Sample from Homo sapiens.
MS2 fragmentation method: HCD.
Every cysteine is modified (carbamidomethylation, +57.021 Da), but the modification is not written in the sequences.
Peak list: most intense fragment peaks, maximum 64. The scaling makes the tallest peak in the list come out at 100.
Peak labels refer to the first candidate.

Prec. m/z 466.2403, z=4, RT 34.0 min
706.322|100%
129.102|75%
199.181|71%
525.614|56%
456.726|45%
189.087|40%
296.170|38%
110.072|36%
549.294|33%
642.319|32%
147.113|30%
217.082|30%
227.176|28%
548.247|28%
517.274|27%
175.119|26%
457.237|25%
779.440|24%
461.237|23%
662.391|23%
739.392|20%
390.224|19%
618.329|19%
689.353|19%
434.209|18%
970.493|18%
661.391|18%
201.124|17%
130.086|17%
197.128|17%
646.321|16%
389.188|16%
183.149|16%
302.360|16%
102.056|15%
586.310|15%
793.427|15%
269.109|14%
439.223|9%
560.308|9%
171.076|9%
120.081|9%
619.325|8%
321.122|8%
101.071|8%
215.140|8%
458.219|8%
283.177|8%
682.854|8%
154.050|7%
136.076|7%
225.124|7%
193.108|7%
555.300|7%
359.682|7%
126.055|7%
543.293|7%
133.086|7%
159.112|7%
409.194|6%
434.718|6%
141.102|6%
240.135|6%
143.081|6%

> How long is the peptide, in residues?
A total of 17 residues.

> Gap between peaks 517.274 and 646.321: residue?
Delta = 129.047; match: glutamate (E) (residue mass 129.043).

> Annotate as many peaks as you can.
101.071 imm(Q), 102.056 imm(E), 110.072 imm(H), 175.119 y1, 189.087 a2, 217.082 b2, 517.274 y5, 525.614 y14+++, 549.294 y15+++, 618.329 y11++, 646.321 y6, 682.854 y12++, 739.392 y13++, 970.493 y9

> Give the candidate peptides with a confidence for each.
- SEAPLEHKPQVEASSPR, 99%

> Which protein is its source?
Serine/threonine-protein kinase Nek9 (NEK9, Q8TD19), residues 855 to 871.

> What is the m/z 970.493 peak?
The ion y9 accounts for m/z 970.493: the last 9 residues (PQVEASSPR), charge 1+.

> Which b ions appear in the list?
b2.